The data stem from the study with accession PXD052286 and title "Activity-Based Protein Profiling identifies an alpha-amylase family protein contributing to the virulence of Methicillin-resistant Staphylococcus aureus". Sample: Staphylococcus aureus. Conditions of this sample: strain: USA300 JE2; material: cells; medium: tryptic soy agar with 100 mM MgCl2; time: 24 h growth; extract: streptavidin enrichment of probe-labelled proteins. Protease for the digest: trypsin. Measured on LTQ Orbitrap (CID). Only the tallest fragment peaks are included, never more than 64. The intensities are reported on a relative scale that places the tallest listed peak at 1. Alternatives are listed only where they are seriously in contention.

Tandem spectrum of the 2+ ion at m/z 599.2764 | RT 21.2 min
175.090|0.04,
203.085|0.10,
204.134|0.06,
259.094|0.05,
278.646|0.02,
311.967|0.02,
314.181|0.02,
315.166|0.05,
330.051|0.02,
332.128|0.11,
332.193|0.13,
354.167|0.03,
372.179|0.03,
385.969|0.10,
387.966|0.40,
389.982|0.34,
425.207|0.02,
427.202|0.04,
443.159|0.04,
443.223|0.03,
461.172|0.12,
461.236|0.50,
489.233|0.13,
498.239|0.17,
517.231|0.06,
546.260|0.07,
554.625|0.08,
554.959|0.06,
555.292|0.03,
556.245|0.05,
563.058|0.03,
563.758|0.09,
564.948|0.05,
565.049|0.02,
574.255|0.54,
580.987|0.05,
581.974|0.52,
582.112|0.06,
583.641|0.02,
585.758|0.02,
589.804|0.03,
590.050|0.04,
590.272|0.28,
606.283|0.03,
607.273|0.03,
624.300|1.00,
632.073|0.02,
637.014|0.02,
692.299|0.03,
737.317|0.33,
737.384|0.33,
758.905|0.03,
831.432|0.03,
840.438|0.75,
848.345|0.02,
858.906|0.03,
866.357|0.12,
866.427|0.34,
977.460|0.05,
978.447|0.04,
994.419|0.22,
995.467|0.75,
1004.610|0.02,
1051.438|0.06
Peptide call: AMEELYEQGK, firm
Theoretical neutral mass: 1196.5383 Da
Explained intensity: 67%
Bond coverage: 9 of 9
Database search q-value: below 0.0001
Stretches of unproven order: none
Annotation: 175.090 is a(2)+, 203.085 is b(2)+, 204.134 is y(2)+, 259.094 is internal EE, 314.181 is y(3)-H2O+, 315.166 is y(3)-NH3+, 332.128 is b(3)+, 332.193 is y(3)+, 354.167 is internal EEL-H2O, 372.179 is internal EEL, 425.207 is y(7)-NH3++, 443.159 is b(4)-H2O+, 443.223 is y(4)-H2O+, 461.172 is b(4)+, 461.236 is y(4)+, 489.233 is y(8)-H2O++, 498.239 is y(8)++, 546.260 is a(5)+, 556.245 is b(5)-H2O+, 563.758 is y(9)++, 574.255 is b(5)+, 590.272 is p-H2O++, 606.283 is y(5)-H2O+, 607.273 is y(5)-NH3+, 624.300 is y(5)+, 737.317 is b(6)+, 737.384 is y(6)+, 848.345 is b(7)-H2O+, 866.357 is b(7)+, 866.427 is y(7)+, 977.460 is y(8)-H2O+, 978.447 is y(8)-NH3+, 994.419 is b(8)+, 995.467 is y(8)+, 1051.438 is b(9)+